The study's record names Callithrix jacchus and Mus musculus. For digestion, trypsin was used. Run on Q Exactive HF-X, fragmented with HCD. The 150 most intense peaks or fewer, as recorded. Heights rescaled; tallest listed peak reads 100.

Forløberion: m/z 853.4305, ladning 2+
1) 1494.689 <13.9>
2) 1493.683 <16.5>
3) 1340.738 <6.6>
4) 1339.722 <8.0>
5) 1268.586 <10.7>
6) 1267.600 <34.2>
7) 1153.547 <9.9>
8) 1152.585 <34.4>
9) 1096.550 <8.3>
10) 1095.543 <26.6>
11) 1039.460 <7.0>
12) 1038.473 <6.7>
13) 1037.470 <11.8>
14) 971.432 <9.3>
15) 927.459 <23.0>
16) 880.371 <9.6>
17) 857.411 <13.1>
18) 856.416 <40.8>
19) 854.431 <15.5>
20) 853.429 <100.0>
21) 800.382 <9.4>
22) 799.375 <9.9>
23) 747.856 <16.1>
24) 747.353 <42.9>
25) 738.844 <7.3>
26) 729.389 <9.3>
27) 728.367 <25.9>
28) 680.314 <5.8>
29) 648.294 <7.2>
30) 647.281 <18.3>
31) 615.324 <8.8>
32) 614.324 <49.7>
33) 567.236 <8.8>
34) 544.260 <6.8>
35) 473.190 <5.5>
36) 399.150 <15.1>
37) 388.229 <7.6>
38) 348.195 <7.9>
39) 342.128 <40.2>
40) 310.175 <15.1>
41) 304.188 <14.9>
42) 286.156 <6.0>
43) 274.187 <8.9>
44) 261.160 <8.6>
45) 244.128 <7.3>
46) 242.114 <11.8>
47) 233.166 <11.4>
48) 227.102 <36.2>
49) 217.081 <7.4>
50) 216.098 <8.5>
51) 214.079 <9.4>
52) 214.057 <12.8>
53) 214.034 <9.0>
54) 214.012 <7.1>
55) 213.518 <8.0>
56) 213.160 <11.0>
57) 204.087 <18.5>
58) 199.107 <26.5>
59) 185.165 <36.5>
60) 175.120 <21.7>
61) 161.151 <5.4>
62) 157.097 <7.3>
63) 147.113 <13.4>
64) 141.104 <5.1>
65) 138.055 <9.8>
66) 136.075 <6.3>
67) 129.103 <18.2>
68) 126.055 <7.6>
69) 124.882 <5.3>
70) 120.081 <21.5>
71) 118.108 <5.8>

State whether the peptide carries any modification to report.
No reportable modification.

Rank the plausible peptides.
VIPEDGPAAQNPENVR
Confidence: very high

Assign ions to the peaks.
175.120 -> y1; 185.165 -> a2; 199.107 -> int. PE-28; 213.160 -> b2; 227.102 -> int. PE; 274.187 -> y2; 342.128 -> int. PED; 388.229 -> y3; 399.150 -> int. PEDG; 567.236 -> int. PEDGPA; 614.324 -> y5; 615.324 -> y5 M+1; 728.367 -> y6; 738.844 -> y14-17^2; 747.353 -> y14^2; 747.856 -> y14^2 M+1; 853.429 -> parent^2; 856.416 -> y7; 927.459 -> y8; 1095.543 -> y10; 1096.550 -> y10 M+1; 1152.585 -> y11; 1267.600 -> y12; 1493.683 -> y14; 1494.689 -> y14 M+1

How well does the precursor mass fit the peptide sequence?
The m/z calculates to 853.4288, so the error is +2.0 ppm.

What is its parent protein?
2-oxoglutarate dehydrogenase complex component E1 (OGDH, A0A8I3WUL6, Callithrix jacchus), residues 906 to 921.

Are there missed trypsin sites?
None present.